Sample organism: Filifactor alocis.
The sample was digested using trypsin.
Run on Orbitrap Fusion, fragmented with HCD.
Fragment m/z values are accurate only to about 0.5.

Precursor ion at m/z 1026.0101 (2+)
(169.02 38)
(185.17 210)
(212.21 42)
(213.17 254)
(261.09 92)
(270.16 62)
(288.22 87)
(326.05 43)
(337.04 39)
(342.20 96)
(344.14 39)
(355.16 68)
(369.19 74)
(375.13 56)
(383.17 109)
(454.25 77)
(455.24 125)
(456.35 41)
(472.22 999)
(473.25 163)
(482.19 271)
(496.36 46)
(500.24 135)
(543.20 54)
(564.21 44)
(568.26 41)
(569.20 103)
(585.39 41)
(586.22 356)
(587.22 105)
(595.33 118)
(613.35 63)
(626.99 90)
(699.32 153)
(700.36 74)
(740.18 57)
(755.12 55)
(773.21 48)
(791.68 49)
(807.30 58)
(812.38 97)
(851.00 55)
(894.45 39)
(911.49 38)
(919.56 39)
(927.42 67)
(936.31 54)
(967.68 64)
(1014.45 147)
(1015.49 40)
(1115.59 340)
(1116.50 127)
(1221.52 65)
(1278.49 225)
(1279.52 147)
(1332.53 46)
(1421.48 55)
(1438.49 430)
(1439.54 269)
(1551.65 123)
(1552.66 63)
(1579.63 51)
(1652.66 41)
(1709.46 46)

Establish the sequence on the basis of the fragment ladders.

The precursor is at m/z 1026.0101, its charge is 2+, and its neutral mass is 2050.006 Da.

The y series is read from the C-terminus and starts from water plus a proton (19.018):
y2 261.09: +242.07 = a gap that may be E + L/I, or K/Q + N (this step gives no order)
y3 375.13: +114.04 = N
y4 472.22: +97.09 = P
y5 586.22: +114.00 = N
y6 699.32: +113.10 = L/I
y7 812.38: +113.06 = L/I
y8 927.42: +115.04 = D
y9 1014.45: +87.03 = S
y10 1115.59: +101.14 = T
y11 1278.49: +162.90 = Y
y12 1438.49: +160.00 = C(+57.02)
y13 1551.65: +113.16 = L/I
y14 1652.66: +101.01 = T
From the final y ion to the full peptide (MH+): 398.35 = a stretch that the mass alone does not identify

In the b series, reading runs from the N-terminus and begins at a proton (1.007):
b2 213.17: +212.16 = a gap that may be D + P, or L/I + V (this step gives no order)
b3 342.20: +129.03 = E
b5 500.24: +158.04 = a gap that may be A + S, or G + T (this step gives no order)
b6 613.35: +113.11 = L/I
b7 773.21: +159.86 = C(+57.02)
b8 936.31: +163.10 = Y
b(n) 1579.63: +643.32 = a stretch that the mass alone does not identify

From b 342.20, y 1652.66 and the neutral mass: 57.16 = G

Partial sequence: [212.16]EGTLC(+57.02)YTSDLLNPN[242.07]. I and L are not distinguished.

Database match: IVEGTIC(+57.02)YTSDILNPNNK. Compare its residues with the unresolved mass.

212.16 Da is IV, whose residues add up to 212.152.
242.07 Da is NK, whose residues add up to 242.138.
Its calculated mass is 2050.004 Da, and the precursor gives 2050.006.

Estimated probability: 0.99
Annotated peaks: 185.17 a2; 213.17 b2; 261.09 y2; 342.20 b3; 375.13 y3; 454.25 y4-H2O; 455.24 y4-NH3; 456.35 y4-NH3+i; 472.22 y4; 473.25 y4+i; 482.19 b5-H2O; 500.24 b5; 568.26 y5-H2O; 569.20 y5-NH3; 585.39 a6; 586.22 y5; 587.22 y5+i; 595.33 b6-H2O; 613.35 b6; 699.32 y6; 700.36 y6+i; 773.21 b7; 812.38 y7; 927.42 y8; 936.31 b8; 1014.45 y9; 1015.49 y9+i; 1115.59 y10; 1116.50 y10+i; 1221.52 b11-H2O; 1278.49 y11; 1279.52 y11+i; 1421.48 y12-NH3; 1438.49 y12; 1439.54 y12+i; 1551.65 y13; 1552.66 y13+i; 1579.63 b14; 1652.66 y14